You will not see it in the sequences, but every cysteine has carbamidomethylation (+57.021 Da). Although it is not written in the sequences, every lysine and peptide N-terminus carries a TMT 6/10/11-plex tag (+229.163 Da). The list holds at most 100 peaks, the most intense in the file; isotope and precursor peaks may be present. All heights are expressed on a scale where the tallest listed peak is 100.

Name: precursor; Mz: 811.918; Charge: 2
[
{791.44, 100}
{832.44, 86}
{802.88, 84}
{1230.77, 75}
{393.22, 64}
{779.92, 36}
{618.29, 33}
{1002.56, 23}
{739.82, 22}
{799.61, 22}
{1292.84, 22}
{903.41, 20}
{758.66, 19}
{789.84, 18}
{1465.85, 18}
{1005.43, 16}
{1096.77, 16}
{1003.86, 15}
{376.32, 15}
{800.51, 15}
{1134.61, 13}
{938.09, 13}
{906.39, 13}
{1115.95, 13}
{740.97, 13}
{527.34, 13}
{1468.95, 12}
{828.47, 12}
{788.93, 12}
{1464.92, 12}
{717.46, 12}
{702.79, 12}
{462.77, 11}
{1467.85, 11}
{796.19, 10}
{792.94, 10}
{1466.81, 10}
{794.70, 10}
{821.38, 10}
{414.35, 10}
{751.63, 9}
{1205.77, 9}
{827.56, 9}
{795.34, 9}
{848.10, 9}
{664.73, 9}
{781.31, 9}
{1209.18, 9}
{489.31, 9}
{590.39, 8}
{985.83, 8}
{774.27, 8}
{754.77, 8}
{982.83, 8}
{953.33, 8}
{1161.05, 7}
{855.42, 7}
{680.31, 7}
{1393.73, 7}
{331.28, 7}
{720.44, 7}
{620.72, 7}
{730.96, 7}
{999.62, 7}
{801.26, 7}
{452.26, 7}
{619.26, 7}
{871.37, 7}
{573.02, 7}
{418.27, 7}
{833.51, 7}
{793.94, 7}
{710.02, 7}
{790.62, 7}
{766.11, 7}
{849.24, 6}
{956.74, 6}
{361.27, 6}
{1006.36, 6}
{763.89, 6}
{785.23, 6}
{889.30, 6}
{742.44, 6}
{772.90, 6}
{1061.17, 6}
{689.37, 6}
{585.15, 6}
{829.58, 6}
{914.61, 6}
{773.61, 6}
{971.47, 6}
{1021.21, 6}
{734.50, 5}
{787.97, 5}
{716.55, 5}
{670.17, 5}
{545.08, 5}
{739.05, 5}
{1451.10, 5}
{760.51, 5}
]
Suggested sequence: TSAEVDAVLDSMR
Assignment confidence: confident
Modified residues: only the fixed ones
Elemental formula: C64[13C]4H116N17[15N]O25S
Backbone bonds with an ion: 9 of 12
Observed mass: 1621.821 Da
Order not shown by the fragments: L9-D10, S11-R13
Ions assigned: y7 (791.44) | b6 (832.44) | precursor-H2O^2 (802.88) | b10 (1230.77) | y3 (393.22) | b4 (618.29) | b8 (1002.56) | y12 (1292.84) | b7 (903.41) | y9 (1005.43) | y10 (1134.61) | y8 (906.39) | b5 (717.46) | y11 (1205.77) | b3 (489.31) | a4 (590.39) | b1 (331.28) | y6 (720.44) | b4 M+1 (619.26) | b2 (418.27) | b6 M+1 (833.51) | y9 M+1 (1006.36) | a5 (689.37)

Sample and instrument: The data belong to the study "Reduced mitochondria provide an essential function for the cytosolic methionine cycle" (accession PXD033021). Species: Paratrimastix pyriformis. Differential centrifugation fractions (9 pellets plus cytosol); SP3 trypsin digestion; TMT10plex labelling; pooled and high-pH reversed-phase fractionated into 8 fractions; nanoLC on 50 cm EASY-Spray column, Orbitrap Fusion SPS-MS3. Sample conditions: material: cells; tmt channels: differential centrifugation subcellular fractions (LOPIT). For digestion, trypsin was used. Data were collected with CID fragmentation on Orbitrap Fusion. Fragment masses are of low resolution, good to about 0.5 m/z.